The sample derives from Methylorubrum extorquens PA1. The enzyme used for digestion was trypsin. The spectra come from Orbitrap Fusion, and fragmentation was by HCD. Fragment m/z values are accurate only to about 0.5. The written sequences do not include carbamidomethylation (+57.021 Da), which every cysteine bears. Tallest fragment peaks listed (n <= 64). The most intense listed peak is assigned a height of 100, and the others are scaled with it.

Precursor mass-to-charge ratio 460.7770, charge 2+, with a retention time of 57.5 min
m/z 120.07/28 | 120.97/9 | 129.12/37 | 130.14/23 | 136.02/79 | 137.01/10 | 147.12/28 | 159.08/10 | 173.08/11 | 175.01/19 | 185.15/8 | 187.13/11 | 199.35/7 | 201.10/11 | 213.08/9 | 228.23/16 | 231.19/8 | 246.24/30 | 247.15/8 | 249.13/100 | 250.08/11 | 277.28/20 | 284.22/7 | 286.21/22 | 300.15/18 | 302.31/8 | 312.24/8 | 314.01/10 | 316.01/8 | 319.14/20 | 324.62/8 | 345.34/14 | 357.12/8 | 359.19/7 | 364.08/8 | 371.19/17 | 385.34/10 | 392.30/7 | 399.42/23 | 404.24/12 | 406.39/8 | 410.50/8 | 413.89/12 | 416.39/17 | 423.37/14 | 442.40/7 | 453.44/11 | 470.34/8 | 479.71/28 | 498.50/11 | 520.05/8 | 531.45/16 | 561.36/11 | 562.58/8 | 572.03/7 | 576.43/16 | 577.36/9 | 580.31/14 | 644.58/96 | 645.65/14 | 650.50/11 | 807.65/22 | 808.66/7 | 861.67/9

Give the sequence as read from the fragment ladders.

The precursor is at m/z 460.7770, its charge is 2+, and its neutral mass is 919.539 Da.

y series, read from the C-terminus, starting from water plus a proton (19.018):
y1 147.12: +128.10 = K/Q
y2 246.24: +99.12 = V
y3 345.34: +99.10 = V
y4 416.39: +71.05 = A
y5 531.45: +115.06 = D
y6 644.58: +113.13 = L/I
y7 807.65: +163.07 = Y
Whole peptide (MH+) minus the last y ion: 112.90 = L/I

b ladder, starting at 1.007 for a proton, read from the N-terminus:
b2 277.28: +276.27 = possibly E + F, or E + M(+15.99), or L/I + Y (order not shown)
b 576.43: +299.15 = possibly L/I + W (order not shown)
MH+ minus water minus the last b ion: 326.11 = perhaps Y + Y

The matching peptide is LYLDAVVK; 919.538 Da is its calculated mass. Caveat: nothing in these steps tells L from I or K from Q.

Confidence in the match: confident
Explained peaks:
- 147.12: y1
- 246.24: y2
- 345.34: y3
- 416.39: y4
- 531.45: y5
- 644.58: y6
- 807.65: y7
- 277.28: b2
- 576.43: b5
- 129.12: y1-H2O
- 228.23: y2-H2O
- 399.42: y4-NH3
- 249.13: a2
- 136.02: immonium Y
- 645.65: y6 M+1
- 808.66: y7 M+1